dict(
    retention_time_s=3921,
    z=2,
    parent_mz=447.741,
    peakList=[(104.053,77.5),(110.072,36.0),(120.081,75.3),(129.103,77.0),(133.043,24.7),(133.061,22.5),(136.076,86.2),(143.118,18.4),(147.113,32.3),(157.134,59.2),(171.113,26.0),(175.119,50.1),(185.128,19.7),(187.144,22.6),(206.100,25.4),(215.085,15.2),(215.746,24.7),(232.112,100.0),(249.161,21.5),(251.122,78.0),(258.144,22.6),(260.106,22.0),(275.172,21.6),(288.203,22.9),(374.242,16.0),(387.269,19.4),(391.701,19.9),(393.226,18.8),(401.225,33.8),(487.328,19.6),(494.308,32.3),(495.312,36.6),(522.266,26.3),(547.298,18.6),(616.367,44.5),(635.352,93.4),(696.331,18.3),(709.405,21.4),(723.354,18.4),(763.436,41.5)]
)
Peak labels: 147.113 [y1 +K], 275.172 [y2 +Q], 374.242 [y3 +V], 487.328 [y4 +L], 616.367 [y5 +E], 763.436 [y6 +F], 129.103 [y1-H2O], 258.144 [y2-NH3], 251.122 [a2], 104.053 [imm M], 120.081 [imm F]
Sequence: MFELVQK
Match probability: 99%
Intensity explained: 35%
Bonds covered: 6 of 6
Residues the ladder does not order: none

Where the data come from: The sample was prepared from Mus musculus. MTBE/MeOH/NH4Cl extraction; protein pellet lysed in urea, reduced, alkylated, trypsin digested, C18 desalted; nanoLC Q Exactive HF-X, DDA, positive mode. Digestion: trypsin. Acquisition: HCD on Q Exactive HF-X.